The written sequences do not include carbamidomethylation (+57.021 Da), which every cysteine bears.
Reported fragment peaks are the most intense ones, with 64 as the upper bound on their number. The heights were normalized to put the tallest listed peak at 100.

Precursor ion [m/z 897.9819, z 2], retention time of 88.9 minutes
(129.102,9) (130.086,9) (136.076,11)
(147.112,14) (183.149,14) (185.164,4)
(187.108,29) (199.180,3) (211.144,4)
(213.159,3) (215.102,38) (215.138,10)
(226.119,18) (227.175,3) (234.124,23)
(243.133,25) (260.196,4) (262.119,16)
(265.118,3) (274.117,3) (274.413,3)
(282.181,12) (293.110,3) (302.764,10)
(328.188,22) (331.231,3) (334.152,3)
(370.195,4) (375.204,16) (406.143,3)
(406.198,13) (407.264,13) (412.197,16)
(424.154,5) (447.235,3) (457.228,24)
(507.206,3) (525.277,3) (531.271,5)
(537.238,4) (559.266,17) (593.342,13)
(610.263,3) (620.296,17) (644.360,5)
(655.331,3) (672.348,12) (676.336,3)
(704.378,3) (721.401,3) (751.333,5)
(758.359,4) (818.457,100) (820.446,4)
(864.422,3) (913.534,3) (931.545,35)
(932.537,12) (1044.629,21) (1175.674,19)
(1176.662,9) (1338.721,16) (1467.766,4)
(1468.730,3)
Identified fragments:
| m/z | ion |
|---|---|
| 147.112 | y1 +K |
| 260.196 | y2 +L |
| 407.264 | y3 +F |
| 593.342 | y4 +W |
| 721.401 | y5 +Q |
| 818.457 | y6 +P |
| 931.545 | y7 +L |
| 1044.629 | y8 +I |
| 1175.674 | y9 +M |
| 1338.721 | y10 +Y |
| 1467.766 | y11 +E |
| 215.102 | b2 +DV |
| 328.188 | b3 +I |
| 457.228 | b4 +E |
| 620.296 | b5 +Y |
| 751.333 | b6 +M |
| 864.422 | b7 +I |
| 129.102 | y1-H2O |
| 130.086 | y1-NH3 |
| 704.378 | y5-NH3 |
| 187.108 | a2 |
| 183.149 | internal LP-CO |
| 185.164 | internal VI-CO |
| 199.180 | internal IL-CO |
| 211.144 | internal LP |
| 213.159 | internal VI |
| 215.138 | internal IE-CO |
| 226.119 | internal PQ |
| 227.175 | internal IL |
| 243.133 | internal IE |
| 265.118 | internal EY-CO |
| 293.110 | internal EY |
| 334.152 | internal WF |
| 406.143 | internal EYM-H2O |
| 406.198 | internal IEY |
| 412.197 | internal PQW |
| 424.154 | internal EYM |
| 537.238 | internal IEYM |
| 559.266 | internal PQWF |
| 672.348 | internal PQWFL |
| 136.076 | immonium Y |
Putative peptide: DVIEYMILPQWFLK
Confidence: 99%
Mods: none
Chemical formula: C88H131N17O21S
Mass error: +3.7 ppm
Intensity explained: 79%
Bond coverage: 12 of 13
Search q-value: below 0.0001
From protein: valine--tRNA ligase (ValRS-m, Q9VSR7)
Position in protein: 414-427
Measured neutral mass: 1793.949 Da
Order taken from the database: D1-V2

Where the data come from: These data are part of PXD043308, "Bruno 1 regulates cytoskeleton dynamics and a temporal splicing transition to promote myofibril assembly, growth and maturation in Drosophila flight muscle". Organism(s): Drosophila melanogaster. Conditions of this sample: material: flight muscle. Digestion: trypsin. The fragmentation method was HCD, and the measurements were made on Q Exactive HF.